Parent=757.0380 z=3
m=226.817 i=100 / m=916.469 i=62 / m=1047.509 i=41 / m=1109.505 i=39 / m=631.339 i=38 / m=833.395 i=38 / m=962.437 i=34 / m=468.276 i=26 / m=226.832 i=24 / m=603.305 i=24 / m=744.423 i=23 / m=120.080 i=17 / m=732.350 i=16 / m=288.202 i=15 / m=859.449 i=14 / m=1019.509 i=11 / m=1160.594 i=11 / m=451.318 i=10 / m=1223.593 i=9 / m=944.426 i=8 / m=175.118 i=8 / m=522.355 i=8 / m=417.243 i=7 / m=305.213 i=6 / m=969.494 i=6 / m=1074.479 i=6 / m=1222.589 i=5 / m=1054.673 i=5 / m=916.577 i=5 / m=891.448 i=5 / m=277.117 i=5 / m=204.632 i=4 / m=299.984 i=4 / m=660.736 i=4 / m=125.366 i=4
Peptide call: [TMTpro]-YYLN[Deamidated]GMLFETEGEELR (99%)
Chemical formula: C96[13C]7H154N20[15N]2O33S
Share of listed intensity explained: 70%
Backbone bonds with an ion: 14 of 15
Order taken from the database: G12-E13
Marked peaks: 120.080 imm(F), 175.118 y1, 277.117 FE internal, 288.202 y2, 305.213 tag ion, 417.243 y3, 468.276 b1, 603.305 y5, 631.339 b2, 732.350 y6, 744.423 b3, 833.395 y7, 859.449 b4, 916.469 b5, 944.426 y8-H2O, 962.437 y8, 1019.509 a6, 1047.509 b6, 1109.505 y9, 1160.594 b7, 1222.589 y10

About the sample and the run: Protease: trypsin. The instrument used was Orbitrap Fusion Lumos.